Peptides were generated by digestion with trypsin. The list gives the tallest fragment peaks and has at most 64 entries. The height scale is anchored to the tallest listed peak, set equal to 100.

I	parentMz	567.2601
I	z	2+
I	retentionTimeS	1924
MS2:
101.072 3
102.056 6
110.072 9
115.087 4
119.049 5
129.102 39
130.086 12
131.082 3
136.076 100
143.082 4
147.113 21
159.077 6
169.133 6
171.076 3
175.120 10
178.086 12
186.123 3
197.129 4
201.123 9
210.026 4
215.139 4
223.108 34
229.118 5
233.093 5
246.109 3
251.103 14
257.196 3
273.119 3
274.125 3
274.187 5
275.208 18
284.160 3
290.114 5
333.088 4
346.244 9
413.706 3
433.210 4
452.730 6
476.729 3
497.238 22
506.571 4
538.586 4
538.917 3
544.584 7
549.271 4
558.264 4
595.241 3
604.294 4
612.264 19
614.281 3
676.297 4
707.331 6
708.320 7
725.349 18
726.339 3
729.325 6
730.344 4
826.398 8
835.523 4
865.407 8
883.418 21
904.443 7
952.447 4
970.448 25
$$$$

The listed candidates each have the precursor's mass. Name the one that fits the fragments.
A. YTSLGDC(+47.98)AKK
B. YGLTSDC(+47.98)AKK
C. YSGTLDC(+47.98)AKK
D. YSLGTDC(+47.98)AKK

C = YSGTLDC(+47.98)AKK.

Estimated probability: 90%
Peaks accounted for: 147.113 [y1]; 275.208 [y2]; 346.244 [y3]; 497.238 [y4]; 612.264 [y5]; 725.349 [y6]; 826.398 [y7]; 413.706 [y7 2+]; 883.418 [y8]; 970.448 [y9]; 251.103 [b2]; 129.102 [y1-H2O]; 130.086 [y1-NH3]; 257.196 [y2-H2O]; 595.241 [y5-NH3]; 708.320 [y6-NH3]; 865.407 [y8-H2O]; 433.210 [y8-H2O 2+]; 952.447 [y9-H2O]; 233.093 [b2-H2O]; 290.114 [b3-H2O]; 223.108 [a2]; 131.082 [internal GT-CO]; 159.077 [internal GT]; 197.129 [internal TL-H2O]; 201.123 [internal LD-CO]; 215.139 [internal TL]; 229.118 [internal LD]; 246.109 [internal SGT]; 136.076 [imm Y]